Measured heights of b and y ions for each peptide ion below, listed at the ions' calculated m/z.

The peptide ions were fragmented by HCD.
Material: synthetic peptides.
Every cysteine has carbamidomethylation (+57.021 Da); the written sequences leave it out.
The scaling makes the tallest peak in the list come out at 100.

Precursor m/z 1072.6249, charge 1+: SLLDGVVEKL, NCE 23
260.197 7 y2
389.239 13 y3
429.234 7 b4
486.256 9 b5
488.308 50 y4
585.324 72 b6
644.398 100 y6
684.393 74 b7
759.425 16 y7
813.435 79 b8
872.509 17 y8
941.530 66 b9

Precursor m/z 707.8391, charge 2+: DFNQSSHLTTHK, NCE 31
147.113 38 y1
263.103 47 b2
284.172 44 y2
377.146 30 b3
385.219 28 y3
455.741 7 y8²⁺
486.267 53 y4
505.204 21 b4
519.770 9 y9²⁺
576.791 74 y10²⁺
592.236 12 b5
599.351 28 y5
634.786 11 b11²⁺
650.326 40 y11²⁺
679.268 5 b6
736.410 38 y6
816.327 24 b7
823.442 45 y7
910.474 100 y8
929.411 25 b8
1030.459 13 b9
1038.533 31 y9
1131.506 18 b10
1152.576 25 y10
1268.565 8 b11

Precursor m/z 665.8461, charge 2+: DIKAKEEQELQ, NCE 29
147.076 100 y1
229.118 16 b2
260.160 50 y2
357.213 4 b3
389.203 5 y3
407.719 1 b7²⁺
428.250 16 b4
471.748 5 b8²⁺
517.262 6 y4
536.269 33 b9²⁺
551.791 43 y9²⁺
556.345 8 b5
592.812 45 b10²⁺
608.333 27 y10²⁺
646.304 2 y5
685.388 7 b6
775.347 2 y6
814.430 9 b7
903.442 10 y7
942.489 11 b8
974.479 23 y8
1071.532 29 b9
1102.574 12 y9
1184.616 29 b10

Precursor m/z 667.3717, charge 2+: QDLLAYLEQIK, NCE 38
147.113 39 y1
244.093 100 b2
260.197 26 y2
357.177 75 b3
388.255 26 y3
517.298 38 y4
630.382 40 y5
793.445 55 y6
864.483 64 y7
977.567 20 y8
1090.651 9 y9

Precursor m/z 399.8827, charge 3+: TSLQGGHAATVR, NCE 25
175.119 11 y1
189.087 27 b2
327.688 8 y6²⁺
356.198 3 y7²⁺
375.235 4 y3
384.709 47 y8²⁺
446.272 11 y4
448.738 44 y9²⁺
505.281 100 y10²⁺
517.309 20 y5
548.797 59 y11²⁺
654.368 4 y6
711.390 4 y7
768.411 30 y8
896.470 4 y9

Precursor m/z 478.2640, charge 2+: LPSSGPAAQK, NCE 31
147.113 7 y1
211.144 8 b2
275.171 3 y2
298.176 2 b3
346.208 3 y3
373.196 1 y8²⁺
385.208 1 b4
421.722 100 y9²⁺
442.230 1 b5
514.298 5 y5
571.320 8 y6
658.352 18 y7
681.357 2 b8
745.384 38 y8
809.415 1 b9
842.437 14 y9

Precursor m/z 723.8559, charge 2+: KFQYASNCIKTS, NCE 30
106.050 29 y1
207.098 13 y2
276.171 20 b2
335.193 67 y3
404.229 26 b3
420.206 13 b7²⁺
500.221 24 b8²⁺
567.293 19 b4
620.811 8 b10²⁺
638.330 17 b5
671.335 100 b11²⁺
722.350 10 y6
809.382 12 y7
839.405 13 b7
880.419 21 y8
999.435 39 b8
1043.483 25 y9
1112.519 70 b9
1171.541 14 y10
1240.614 15 b10
1318.610 18 y11

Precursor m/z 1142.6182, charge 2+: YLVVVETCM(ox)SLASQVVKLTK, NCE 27
147.113 18 y1
277.155 61 b2
361.245 33 y3
376.223 100 b3
475.292 82 b4
489.340 50 y4
588.408 33 y5
791.421 47 y14²⁺
902.567 50 y8
905.476 59 y16²⁺
973.604 70 y9
1004.544 70 y18²⁺
1069.565 58 b19²⁺
1581.834 43 y14
1710.876 56 y15
1809.945 61 y16

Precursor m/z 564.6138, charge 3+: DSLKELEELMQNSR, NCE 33
175.119 9 y1
203.066 6 b2
252.630 2 y4²⁺
262.151 9 y2
316.150 2 b3
318.150 10 y5²⁺
374.692 2 y6²⁺
376.194 32 y3
408.211 2 b7²⁺
444.245 3 b4
472.732 3 b8²⁺
504.252 97 y4
529.274 1 b9²⁺
573.288 13 b5
635.293 100 y5
686.372 16 b6
688.846 3 y11²⁺
745.388 1 y12²⁺
748.377 22 y6
815.415 17 b7
877.420 10 y7
944.457 34 b8
1006.462 1 y8
1057.541 10 b9
1119.546 1 y9
1248.589 1 y10

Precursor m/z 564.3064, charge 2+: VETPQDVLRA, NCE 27
229.118 66 b2
246.156 6 y2
330.166 25 b3
351.201 3 y6²⁺
359.240 9 y3
399.727 95 y7²⁺
450.251 72 y8²⁺
458.309 7 y4
514.772 1 y9²⁺
519.783 2 b9²⁺
573.336 13 y5
701.394 12 y6
769.373 1 b7
798.447 100 y7
882.457 1 b8
899.495 55 y8
1028.537 7 y9

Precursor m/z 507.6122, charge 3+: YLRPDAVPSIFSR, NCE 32
175.119 5 y1
205.113 1 y3²⁺
262.151 3 y2
277.155 1 b2
323.171 2 b5²⁺
353.698 62 y6²⁺
358.690 6 b6²⁺
403.232 1 y7²⁺
408.224 3 b7²⁺
409.219 19 y3
433.256 5 b3
522.303 21 y4
609.336 48 y5
622.841 2 y11²⁺
645.336 36 b5
706.388 95 y6
716.373 100 b6
805.457 1 y7
815.441 51 b7
999.526 2 b9